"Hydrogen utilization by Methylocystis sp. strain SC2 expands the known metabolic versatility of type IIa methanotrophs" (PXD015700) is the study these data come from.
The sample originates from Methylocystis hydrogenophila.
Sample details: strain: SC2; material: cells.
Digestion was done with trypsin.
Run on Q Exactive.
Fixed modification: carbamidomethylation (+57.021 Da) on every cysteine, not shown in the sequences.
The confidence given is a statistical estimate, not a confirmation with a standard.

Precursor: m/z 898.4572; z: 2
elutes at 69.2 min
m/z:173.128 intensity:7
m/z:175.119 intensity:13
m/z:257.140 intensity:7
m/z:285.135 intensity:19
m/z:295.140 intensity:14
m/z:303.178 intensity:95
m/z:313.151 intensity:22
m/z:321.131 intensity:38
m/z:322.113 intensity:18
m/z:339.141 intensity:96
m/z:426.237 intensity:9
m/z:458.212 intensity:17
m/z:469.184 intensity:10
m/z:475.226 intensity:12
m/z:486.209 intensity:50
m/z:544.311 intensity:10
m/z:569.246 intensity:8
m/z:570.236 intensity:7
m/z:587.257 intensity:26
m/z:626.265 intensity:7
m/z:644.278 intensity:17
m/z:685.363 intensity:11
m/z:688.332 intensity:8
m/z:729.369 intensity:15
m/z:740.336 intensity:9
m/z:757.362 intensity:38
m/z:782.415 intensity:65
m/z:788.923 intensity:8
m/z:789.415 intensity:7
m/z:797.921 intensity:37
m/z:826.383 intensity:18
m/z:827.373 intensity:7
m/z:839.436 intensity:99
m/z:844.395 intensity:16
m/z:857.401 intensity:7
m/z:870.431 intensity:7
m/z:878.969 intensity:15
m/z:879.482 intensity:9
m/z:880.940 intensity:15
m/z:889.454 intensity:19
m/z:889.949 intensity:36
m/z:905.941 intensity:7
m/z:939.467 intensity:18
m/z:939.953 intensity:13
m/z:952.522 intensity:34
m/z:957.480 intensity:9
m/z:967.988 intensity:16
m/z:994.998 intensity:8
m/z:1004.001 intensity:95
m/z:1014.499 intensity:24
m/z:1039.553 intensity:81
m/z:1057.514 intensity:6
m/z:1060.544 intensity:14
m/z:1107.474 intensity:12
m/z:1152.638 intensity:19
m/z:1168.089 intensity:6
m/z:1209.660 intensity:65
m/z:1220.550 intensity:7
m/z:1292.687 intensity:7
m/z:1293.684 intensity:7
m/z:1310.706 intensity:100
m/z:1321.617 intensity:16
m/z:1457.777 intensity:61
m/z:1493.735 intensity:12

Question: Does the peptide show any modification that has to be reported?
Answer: The answer is no.

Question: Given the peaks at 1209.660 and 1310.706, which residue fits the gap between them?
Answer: The gap is 101.046, which matches threonine (T), residue mass 101.048.

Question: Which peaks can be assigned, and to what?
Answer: 175.119 = y1 +R, 303.178 = y2 +Q, 475.226 = y4 +GD, 685.363 = y6 +PL, 782.415 = y7 +P, 839.436 = y8 +G, 952.522 = y9 +L, 1039.553 = y10 +S, 1152.638 = y11 +L, 1209.660 = y12 +G, 1310.706 = y13 +T, 1457.777 = y14 +F, 797.921 = y15^2 +H, 339.141 = b3 +SNH, 486.209 = b4 +F, 587.257 = b5 +T, 644.278 = b6 +G, 757.362 = b7 +L, 844.395 = b8 +S, 957.480 = b9 +L, 1014.499 = b10 +G, 1493.735 = b15, 1292.687 = y13-H2O, 1293.684 = y13-NH3, 789.415 = y15-NH3^2, 321.131 = b3-H2O, 322.113 = b3-NH3, 469.184 = b4-NH3, 569.246 = b5-H2O, 570.236 = b5-NH3, 626.265 = b6-H2O, 740.336 = b7-NH3, 826.383 = b8-H2O, 827.373 = b8-NH3, 939.467 = b9-H2O, 458.212 = a4, 729.369 = a7, 889.454 = p-H2O^2, 889.949 = p-NH3^2, 257.140 = internal-HF-CO, 285.135 = internal-HF

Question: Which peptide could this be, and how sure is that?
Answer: SNHFTGLSLGPPLGDQR
Estimated probability: 99%

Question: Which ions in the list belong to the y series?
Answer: y1, y2, y4, y6, y7, y8, y9, y10, y11, y12, y13, y14 and y15.